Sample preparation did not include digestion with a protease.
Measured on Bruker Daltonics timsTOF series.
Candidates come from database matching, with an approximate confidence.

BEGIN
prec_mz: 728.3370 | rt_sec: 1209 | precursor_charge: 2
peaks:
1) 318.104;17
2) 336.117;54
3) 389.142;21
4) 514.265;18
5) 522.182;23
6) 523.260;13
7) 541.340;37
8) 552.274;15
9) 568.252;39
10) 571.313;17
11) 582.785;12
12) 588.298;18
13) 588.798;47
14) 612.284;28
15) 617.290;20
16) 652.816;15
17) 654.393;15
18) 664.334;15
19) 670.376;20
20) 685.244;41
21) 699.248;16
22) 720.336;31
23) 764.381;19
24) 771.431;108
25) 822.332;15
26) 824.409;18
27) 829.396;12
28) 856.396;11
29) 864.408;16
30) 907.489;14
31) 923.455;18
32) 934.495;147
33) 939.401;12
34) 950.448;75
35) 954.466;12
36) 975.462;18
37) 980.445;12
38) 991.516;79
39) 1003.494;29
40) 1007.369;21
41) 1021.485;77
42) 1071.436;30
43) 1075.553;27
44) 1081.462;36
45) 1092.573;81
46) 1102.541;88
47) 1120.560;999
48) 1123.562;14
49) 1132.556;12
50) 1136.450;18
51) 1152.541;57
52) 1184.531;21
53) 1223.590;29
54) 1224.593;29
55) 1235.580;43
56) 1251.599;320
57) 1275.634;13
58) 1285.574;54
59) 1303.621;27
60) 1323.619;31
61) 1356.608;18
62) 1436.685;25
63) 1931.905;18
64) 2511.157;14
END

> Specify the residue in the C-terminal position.
Aspartate, symbol D.

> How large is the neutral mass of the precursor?
The neutral mass is 1454.659 Da, from (m/z − 1.00728) × 2.

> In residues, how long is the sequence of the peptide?
Length: 13 residues.

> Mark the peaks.
336.117 y3
522.182 y5
685.244 y6
1071.436 y9
1184.531 y10
1285.574 y11
1356.608 y12
541.340 b5
670.376 b6
771.431 b7
934.495 b8
991.516 b9
1120.560 b10
1251.599 b11
318.104 y3-H2O
1102.541 b10-H2O
552.274 b10-NH3++
617.290 b11-H2O++
652.816 b12-H2O++
1092.573 a10
1223.590 a11
389.142 int. GEMA
1224.593 a11 13C

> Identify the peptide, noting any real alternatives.
VATLRETYGEMAD - near certain, 99%